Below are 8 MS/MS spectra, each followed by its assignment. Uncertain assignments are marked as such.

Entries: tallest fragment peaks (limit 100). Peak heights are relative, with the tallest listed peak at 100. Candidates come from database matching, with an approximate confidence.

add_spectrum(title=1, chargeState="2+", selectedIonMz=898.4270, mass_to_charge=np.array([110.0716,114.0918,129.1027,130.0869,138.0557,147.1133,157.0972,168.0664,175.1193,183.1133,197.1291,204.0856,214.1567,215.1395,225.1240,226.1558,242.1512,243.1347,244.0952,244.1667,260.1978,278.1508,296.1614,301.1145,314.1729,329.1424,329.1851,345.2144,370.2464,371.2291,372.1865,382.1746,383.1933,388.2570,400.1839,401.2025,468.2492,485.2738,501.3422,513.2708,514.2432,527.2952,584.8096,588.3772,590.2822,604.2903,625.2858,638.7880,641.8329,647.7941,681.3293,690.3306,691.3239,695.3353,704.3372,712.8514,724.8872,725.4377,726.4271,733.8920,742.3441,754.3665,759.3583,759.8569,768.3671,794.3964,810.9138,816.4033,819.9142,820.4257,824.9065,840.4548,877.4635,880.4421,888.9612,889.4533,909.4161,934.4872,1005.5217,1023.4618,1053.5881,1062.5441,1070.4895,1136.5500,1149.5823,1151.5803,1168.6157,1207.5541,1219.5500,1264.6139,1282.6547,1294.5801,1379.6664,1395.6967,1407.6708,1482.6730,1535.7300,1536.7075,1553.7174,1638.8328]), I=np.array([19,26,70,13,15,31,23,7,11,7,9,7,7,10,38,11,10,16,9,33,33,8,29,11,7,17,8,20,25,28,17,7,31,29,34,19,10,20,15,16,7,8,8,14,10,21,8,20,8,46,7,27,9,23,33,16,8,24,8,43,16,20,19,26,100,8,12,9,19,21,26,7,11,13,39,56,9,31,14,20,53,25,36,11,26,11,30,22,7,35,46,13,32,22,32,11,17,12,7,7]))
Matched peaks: y1+ at 147.1133, y2+ at 244.1667, y3+ at 345.2144, y9+ at 877.4635, y10+ at 934.4872, y11+ at 1005.5217, y12+ at 1062.5441, y13+ at 1149.5823, y14+ at 1264.6139, y16+ at 1482.6730, y17+ at 1553.7174, b2+ at 243.1347, b3+ at 314.1729, b4+ at 401.2025, y1-H2O+ at 129.1027, y1-NH3+ at 130.0869, y2-H2O+ at 226.1558, y17-NH3+ at 1536.7075, y17-H2O++ at 768.3671, b2-H2O+ at 225.1240, b3-H2O+ at 296.1614, b4-H2O+ at 383.1933, b5-H2O+ at 514.2432, a1+ at 114.0918, a2+ at 215.1395
Best hit: [Acetyl]-VTASMDSGAGGTSTSVTPK
Estimated probability: 85%
Other possibilities: none
PTMs: acetylation on the N-terminus
Calculated monoisotopic mass: 1794.8306 Da
Mass error: +4.9 ppm
Order not fixed by the main ion series: V1-T2, G11-V16

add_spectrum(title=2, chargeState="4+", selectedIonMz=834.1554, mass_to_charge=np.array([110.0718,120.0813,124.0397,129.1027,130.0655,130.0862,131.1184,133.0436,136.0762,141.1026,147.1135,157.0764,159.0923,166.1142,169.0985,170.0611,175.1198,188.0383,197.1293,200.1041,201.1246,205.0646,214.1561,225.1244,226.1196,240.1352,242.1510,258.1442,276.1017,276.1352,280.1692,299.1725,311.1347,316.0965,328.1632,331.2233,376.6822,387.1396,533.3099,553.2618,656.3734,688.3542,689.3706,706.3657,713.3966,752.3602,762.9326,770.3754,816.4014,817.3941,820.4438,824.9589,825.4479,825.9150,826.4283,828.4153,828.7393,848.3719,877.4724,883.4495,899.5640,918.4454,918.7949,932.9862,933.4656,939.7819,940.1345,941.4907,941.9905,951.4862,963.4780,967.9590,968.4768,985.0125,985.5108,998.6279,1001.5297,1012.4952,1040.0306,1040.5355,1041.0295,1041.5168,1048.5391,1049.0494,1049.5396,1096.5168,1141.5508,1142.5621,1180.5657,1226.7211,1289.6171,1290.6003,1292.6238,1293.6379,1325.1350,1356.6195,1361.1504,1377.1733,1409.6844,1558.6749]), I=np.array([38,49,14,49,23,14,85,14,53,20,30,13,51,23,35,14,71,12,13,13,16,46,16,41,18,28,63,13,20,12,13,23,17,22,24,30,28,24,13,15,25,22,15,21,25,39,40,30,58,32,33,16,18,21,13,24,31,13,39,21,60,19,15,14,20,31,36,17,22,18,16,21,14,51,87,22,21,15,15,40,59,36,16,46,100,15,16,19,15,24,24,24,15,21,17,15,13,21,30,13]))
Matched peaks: y1+ at 175.1198, y5+ at 770.3754, y6+ at 883.4495, y7+ at 1012.4952, y8+ at 1141.5508, y10+ at 1356.6195, y12+ at 1558.6749, y13++ at 848.3719, y20+++ at 817.3941, y22++ at 1289.6171, y23++ at 1325.1350, y25+++ at 939.7819, y26+++ at 963.4780, b2+ at 242.1510, b3+ at 299.1725, b2-NH3+ at 225.1244, b12-CH4SO+ at 1048.5391, a2+ at 214.1561, internal AAG at 200.1041, internal APA at 240.1352, internal GM[Oxidation]A at 276.1017, imm. H at 110.0718, imm. F at 120.0813, imm. W at 159.0923, y8+ isotope at 1142.5621
Best hit: LQGM[Oxidation]APAAGADLDKIGLHSDSQEELWM[Dioxidation]FVR
Estimated probability: 50%
Other possibilities: LQGM[Oxidation]APAAGADLDKIGLHSDSQEELW[Dioxidation]MFVR (confidence 35%); LQGMAP[Oxidation]AAGADLDKIGLHSDSQEELW[Dioxidation]MFVR (confidence 5%)
The peaks do not settle the modification site.

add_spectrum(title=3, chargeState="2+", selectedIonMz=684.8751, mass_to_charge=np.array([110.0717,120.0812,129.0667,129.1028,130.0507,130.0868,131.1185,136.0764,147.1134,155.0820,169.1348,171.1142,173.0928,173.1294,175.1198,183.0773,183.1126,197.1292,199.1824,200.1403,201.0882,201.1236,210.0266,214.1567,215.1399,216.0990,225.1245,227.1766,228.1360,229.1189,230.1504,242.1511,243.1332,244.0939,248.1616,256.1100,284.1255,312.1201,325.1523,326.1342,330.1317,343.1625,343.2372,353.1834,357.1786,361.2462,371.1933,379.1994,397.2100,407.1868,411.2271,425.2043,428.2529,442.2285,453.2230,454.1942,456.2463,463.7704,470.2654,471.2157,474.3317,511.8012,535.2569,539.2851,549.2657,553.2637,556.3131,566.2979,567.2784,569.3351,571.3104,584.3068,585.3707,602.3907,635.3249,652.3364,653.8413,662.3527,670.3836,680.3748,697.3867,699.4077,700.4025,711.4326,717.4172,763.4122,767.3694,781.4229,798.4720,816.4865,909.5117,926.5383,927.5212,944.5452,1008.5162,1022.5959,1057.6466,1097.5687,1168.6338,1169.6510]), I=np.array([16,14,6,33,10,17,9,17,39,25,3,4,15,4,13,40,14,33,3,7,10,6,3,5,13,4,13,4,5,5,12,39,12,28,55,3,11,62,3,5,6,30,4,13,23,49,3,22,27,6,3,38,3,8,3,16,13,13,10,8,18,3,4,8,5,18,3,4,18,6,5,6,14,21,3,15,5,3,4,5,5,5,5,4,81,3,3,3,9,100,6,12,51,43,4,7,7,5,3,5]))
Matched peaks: y1+ at 147.1134, y2+ at 248.1616, y3+ at 361.2462, y4+ at 474.3317, y5+ at 602.3907, y6+ at 717.4172, y7+ at 816.4865, y8+ at 944.5452, b2+ at 201.0882, b3+ at 312.1201, b4+ at 425.2043, b5+ at 553.2637, b6+ at 652.3364, y1-H2O+ at 129.1028, y1-NH3+ at 130.0868, y2-H2O+ at 230.1504, y3-H2O+ at 343.2372, y6-H2O+ at 699.4077, y7-H2O+ at 798.4720, y8-H2O+ at 926.5383, y8-NH3+ at 927.5212, y8-H2O++ at 463.7704, b2-H2O+ at 183.0773, b5-H2O+ at 535.2569, a2+ at 173.0928, a3+ at 284.1255, a4+ at 397.2100, internal E[Dehydrated]L-CO at 197.1292, internal IL-CO at 199.1824, internal QV-CO at 200.1403, internal LQ-CO at 214.1567, internal LT at 215.1399, internal DQ-CO at 216.0990, internal E[Dehydrated]L at 225.1245, internal IL at 227.1766, internal QV at 228.1360, internal LQ at 242.1511, internal DQ at 244.0939, internal QVD at 343.1625, internal E[Dehydrated]LQ at 353.1834, internal DQI at 357.1786, internal LQVD at 456.2463, internal DQIL at 470.2654
Best hit: EAE[Dehydrated]LQVDQILTK
Estimated probability: 75%
Other possibilities: E[Dehydrated]AELQVDQILTK (confidence 5%)
The peaks do not settle the modification site.

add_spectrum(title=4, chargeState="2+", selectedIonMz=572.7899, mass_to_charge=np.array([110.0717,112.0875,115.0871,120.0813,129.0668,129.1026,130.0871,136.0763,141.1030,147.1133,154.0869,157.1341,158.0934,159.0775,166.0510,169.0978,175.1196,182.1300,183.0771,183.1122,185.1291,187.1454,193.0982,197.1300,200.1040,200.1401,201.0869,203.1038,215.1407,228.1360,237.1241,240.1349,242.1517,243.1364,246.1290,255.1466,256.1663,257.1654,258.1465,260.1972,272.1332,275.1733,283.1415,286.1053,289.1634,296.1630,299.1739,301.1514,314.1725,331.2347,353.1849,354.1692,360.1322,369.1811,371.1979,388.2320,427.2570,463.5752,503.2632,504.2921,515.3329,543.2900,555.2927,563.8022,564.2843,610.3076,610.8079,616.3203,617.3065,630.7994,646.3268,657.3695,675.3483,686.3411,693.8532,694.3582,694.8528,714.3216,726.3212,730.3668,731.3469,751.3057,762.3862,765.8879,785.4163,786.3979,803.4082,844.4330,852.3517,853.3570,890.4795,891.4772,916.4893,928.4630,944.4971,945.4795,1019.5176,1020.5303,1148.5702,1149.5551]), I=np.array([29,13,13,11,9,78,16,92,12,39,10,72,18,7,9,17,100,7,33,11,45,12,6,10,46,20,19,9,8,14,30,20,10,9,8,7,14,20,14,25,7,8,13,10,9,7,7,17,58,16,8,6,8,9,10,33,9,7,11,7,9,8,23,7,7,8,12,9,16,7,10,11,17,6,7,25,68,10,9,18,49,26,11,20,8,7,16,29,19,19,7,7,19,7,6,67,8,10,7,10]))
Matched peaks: y1+ at 175.1196, y2+ at 289.1634, y3+ at 388.2320, y4+ at 503.2632, y5+ at 617.3065, y6+ at 731.3469, y7+ at 844.4330, y8+ at 945.4795, b2+ at 200.1040, b3+ at 301.1514, y1-NH3+ at 158.0934, y2-NH3+ at 272.1332, y6-NH3+ at 714.3216, b2-NH3+ at 183.0771, b3-H2O+ at 283.1415, parent-NH3++ at 564.2843, imm. R-NH3 at 112.0875
Best hit: AQTLNNN[Deamidated]VNR
Estimated probability: 95%
Other possibilities: none
PTMs: deamidation on N7
Calculated monoisotopic mass: 1143.5632 Da
Mass error: +1.7 ppm
Order not fixed by the main ion series: A1-Q2

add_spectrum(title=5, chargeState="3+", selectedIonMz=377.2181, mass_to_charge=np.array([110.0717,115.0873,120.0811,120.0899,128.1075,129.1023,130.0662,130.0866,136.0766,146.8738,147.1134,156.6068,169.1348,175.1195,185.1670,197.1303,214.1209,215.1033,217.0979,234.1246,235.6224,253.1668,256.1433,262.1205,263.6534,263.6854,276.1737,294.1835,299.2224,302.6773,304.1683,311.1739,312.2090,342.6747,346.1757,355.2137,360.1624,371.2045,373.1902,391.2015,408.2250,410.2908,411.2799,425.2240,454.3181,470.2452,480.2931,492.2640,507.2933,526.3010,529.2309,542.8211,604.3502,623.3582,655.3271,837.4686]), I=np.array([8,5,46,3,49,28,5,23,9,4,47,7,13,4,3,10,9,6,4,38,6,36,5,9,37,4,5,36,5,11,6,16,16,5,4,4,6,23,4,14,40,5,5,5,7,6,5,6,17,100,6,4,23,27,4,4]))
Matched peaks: y1+ at 147.1134, y2+ at 294.1835, y3+ at 408.2250, y4+ at 507.2933, y5+ at 604.3502, y5++ at 302.6773, b2+ at 312.2090, b2++ at 156.6068, b4+ at 526.3010, b4++ at 263.6534, b5+ at 623.3582, b8++ at 492.2640, y1-H2O+ at 129.1023, y1-NH3+ at 130.0866, y2-H2O+ at 276.1737, y3-NH3+ at 391.2015, b3-H2O++ at 197.1303, a1+ at 128.1075, internal VN at 214.1209, internal VD at 215.1033, internal NF-CO at 234.1246, internal NF at 262.1205, internal PVN at 311.1739, internal RVD at 371.2045, imm. F at 120.0811
Best hit: [Acetyl]-LRVDPVNFK
Estimated probability: 85%
Other possibilities: none
PTMs: acetylation on the N-terminus
Calculated monoisotopic mass: 1128.6291 Da
Mass error: +2.9 ppm
Order not fixed by the main ion series: L1-R2, V3-D4

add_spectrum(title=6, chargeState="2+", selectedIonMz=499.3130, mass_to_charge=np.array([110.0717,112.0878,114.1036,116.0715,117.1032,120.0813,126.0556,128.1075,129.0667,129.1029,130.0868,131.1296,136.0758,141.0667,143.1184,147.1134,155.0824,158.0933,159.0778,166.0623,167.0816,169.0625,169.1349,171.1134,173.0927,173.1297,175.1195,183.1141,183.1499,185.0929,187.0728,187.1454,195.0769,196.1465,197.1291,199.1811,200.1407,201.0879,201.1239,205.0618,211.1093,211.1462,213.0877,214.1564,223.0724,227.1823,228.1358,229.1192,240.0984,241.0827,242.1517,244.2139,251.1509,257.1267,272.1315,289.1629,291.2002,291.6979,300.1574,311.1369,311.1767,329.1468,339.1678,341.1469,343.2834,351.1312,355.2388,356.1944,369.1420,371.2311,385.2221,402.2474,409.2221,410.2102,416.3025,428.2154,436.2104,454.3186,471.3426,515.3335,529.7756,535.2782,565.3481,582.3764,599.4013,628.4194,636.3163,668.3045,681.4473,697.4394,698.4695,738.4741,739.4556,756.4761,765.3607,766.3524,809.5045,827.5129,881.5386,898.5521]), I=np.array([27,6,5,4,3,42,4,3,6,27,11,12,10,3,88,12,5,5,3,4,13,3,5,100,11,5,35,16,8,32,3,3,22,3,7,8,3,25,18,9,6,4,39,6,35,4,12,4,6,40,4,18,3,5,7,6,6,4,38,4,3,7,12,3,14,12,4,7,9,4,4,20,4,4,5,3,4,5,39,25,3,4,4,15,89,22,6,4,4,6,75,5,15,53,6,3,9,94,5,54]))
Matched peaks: y1+ at 175.1195, y2+ at 289.1629, y3+ at 402.2474, y4+ at 515.3335, y6+ at 756.4761, y7+ at 827.5129, b1+ at 171.1134, b2+ at 242.1517, b3+ at 355.2388, y1-NH3+ at 158.0933, y3-NH3+ at 385.2221, y6-NH3+ at 739.4556, a1+ at 143.1184, a2+ at 214.1564, imm. R-NH3 at 112.0878
Best hit: [Acetyl]-KAIQIINR
Estimated probability: 90%
Other possibilities: none
PTMs: acetylation on the N-terminus
Calculated monoisotopic mass: 996.6080 Da
Mass error: +3.4 ppm
Order not fixed by the main ion series: none

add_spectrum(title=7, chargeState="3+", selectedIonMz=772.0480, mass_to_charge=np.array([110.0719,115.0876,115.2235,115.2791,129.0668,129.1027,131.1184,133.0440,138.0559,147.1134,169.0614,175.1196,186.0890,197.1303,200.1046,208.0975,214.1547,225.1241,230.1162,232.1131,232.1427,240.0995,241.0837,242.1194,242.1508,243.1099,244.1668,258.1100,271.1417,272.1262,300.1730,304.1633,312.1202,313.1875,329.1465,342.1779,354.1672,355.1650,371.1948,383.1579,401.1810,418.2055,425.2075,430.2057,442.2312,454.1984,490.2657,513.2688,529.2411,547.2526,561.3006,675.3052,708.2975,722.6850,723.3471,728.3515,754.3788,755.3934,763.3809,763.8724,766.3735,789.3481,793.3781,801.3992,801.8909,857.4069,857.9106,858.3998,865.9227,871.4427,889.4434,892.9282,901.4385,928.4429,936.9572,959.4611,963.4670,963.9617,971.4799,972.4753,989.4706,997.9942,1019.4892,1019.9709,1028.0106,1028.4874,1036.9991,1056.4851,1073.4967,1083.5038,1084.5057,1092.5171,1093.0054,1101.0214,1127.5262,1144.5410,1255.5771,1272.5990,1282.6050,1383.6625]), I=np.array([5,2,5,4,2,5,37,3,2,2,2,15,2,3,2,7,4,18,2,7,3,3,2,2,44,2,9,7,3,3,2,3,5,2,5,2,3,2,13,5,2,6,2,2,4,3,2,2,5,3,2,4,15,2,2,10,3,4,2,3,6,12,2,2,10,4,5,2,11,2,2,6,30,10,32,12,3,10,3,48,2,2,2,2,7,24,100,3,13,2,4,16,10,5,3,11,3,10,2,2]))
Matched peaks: y1+ at 147.1134, y2+ at 244.1668, y15++ at 936.9572, y17++ at 1036.9991, y18++ at 1101.0214, b2+ at 242.1508, b3+ at 313.1875, b4+ at 442.2312, b14++ at 865.9227, b18++ at 1084.5057, y1-H2O+ at 129.1027, y8-H2O+ at 871.4427, y15-NH3++ at 928.4429, y17-NH3++ at 1028.4874, y18-NH3++ at 1092.5171, b2-NH3+ at 225.1241, b4-NH3+ at 425.2075, b14-NH3++ at 857.4069, a2+ at 214.1547, parent-NH3+++ at 766.3735, internal QA at 200.1046, internal QAE at 329.1465, b14-NH3++ isotope at 857.9106
Best hit: IQAEFEKKWENGTFPGWPK + a sodium ion in place of a proton (+21.982 Da) (site open)
Estimated probability: 40%
Other possibilities: none

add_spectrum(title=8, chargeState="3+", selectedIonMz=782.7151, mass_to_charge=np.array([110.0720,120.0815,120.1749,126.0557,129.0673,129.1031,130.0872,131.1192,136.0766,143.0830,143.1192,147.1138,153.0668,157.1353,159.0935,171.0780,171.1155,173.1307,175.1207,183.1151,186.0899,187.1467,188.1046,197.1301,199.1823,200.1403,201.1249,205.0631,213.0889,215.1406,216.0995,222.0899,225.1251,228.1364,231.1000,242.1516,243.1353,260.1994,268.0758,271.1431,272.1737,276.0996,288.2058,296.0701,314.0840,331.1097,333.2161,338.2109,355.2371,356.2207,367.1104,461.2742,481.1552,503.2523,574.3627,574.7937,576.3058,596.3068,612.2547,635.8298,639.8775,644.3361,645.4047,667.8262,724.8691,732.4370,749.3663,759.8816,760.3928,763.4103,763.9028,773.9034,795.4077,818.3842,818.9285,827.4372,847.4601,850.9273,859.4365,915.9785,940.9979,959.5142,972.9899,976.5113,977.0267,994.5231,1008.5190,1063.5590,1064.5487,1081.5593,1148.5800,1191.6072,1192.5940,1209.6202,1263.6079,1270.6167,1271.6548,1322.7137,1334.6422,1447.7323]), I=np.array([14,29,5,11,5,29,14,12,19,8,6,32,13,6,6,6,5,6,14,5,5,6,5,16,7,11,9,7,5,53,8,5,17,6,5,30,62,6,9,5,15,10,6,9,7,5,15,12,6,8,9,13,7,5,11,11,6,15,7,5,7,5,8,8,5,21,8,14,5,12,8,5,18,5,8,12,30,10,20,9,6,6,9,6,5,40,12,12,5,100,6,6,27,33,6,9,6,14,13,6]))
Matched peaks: y1+ at 147.1138, y2+ at 260.1994, y10+ at 1148.5800, y10++ at 574.7937, y11+ at 1263.6079, y12+ at 1334.6422, y12++ at 667.8262, y13+ at 1447.7323, y14++ at 759.8816, y15++ at 795.4077, y16++ at 859.4365, y17++ at 915.9785, y19++ at 1008.5190, b1+ at 171.0780, b2+ at 331.1097, y1-H2O+ at 129.1031, y1-NH3+ at 130.0872, y12-CH4SO++ at 635.8298, y15-CH4SO++ at 763.4103, y16-CH4SO++ at 827.4372, y16-NH3++ at 850.9273, b2-NH3+ at 314.0840, b5-NH3+ at 612.2547, a1+ at 143.0830
Best hit: [Acetyl]-QC[Carbamidomethyl]ANLQAAIADAEQRGEM[Oxidation]ALK
Estimated probability: 85%
Other possibilities: none
PTMs: acetylation on the N-terminus, carbamidomethylation on C2 and oxidation on M18
Calculated monoisotopic mass: 2345.1104 Da
Mass error: +5.6 ppm
Order not fixed by the main ion series: A3-N4, A12-A19

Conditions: Sample origin: Homo sapiens. The peptides come from proteins digested with trypsin. Run on Q Exactive HF.